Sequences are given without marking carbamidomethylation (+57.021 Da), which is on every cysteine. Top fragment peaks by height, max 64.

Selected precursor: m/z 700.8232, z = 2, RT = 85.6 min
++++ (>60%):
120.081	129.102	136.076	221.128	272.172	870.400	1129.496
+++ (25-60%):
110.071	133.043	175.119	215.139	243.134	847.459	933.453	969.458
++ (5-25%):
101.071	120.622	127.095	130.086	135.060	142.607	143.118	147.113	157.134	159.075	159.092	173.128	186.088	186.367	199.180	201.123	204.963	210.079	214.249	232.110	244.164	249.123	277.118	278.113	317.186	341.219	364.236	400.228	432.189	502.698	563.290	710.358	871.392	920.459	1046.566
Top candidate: TGICVCFYQPR, probability 0.99
Formula: C61H93N17O17S2
Mass error: -4.2 ppm
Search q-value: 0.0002
Taxon: Mus musculus
Residues the ladder does not order: T1-G2, I3-C4
Matched peaks:
mz,ion
175.119,y1
272.172,y2
400.228,y3
563.290,y4
710.358,y5
870.400,y6
969.458,y7
159.075,b2
432.189,b4
244.164,a3
101.071,immonium Q
120.081,immonium F
133.043,immonium C(cam)
136.076,immonium Y

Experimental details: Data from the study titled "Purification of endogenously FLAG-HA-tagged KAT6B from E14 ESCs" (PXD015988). The sample was prepared from Mus musculus. Experimental condition: strain: E14 embryonic stem cells; material: nuclear extract; genotype: endogenous N-terminal FLAG-HA-tagged Kat6b; treatment: FLAG affinity purification, bait KAT6B; extract: anti-FLAG pull-down eluate, in-gel trypsin digest. The peptides come from proteins digested with trypsin. Fragmentation: HCD; instrument: Orbitrap Fusion Lumos.